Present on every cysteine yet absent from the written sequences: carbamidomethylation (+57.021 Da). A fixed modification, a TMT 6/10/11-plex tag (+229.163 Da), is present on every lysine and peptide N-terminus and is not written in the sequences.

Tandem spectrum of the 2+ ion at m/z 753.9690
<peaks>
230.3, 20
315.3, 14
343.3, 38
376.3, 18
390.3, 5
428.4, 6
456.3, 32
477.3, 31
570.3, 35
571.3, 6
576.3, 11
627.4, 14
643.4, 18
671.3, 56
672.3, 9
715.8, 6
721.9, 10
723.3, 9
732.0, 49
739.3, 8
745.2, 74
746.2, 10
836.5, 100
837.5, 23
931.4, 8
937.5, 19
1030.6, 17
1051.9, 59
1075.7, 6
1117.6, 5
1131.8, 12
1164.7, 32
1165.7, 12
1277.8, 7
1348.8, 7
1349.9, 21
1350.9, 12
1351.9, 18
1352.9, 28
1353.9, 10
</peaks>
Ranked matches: {"LINTPYVTK": "99%"}
Modified residues: only the fixed ones; Calculated monoisotopic mass: 1505.9223 Da; Precursor error: +0.8 ppm; Bonds covered: 8 of 8; Observed mass: 1505.923 Da; Order not shown by the fragments: none
Fragment annotation: 315.3 [a1], 343.3 [b1], 376.3 [y1], 428.4 [a2], 456.3 [b2], 477.3 [y2], 570.3 [b3], 571.3 [b3 13C], 576.3 [y3], 643.4 [a4], 671.3 [b4], 672.3 [b4 13C], 739.3 [y4], 745.2 [precursor-H2O 2+], 836.5 [y5], 837.5 [y5 13C], 931.4 [b6], 937.5 [y6], 1030.6 [b7], 1131.8 [b8], 1164.7 [y8], 1165.7 [y8 13C]

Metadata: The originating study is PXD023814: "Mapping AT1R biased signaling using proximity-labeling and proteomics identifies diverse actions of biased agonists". The origin of the sample is Homo sapiens. The sample: material: cells (streptavidin-enriched proximity-labeled proteins); genotype: doxycycline-inducible AT1R-APEX overexpression; extract: biotin-streptavidin enrichment; method: TMT multiplexed labeling, Orbitrap. Proteins were proteolysed with trypsin. Precursors were fragmented using CID. Fragments were measured at unit resolution, so match them within 0.5 m/z.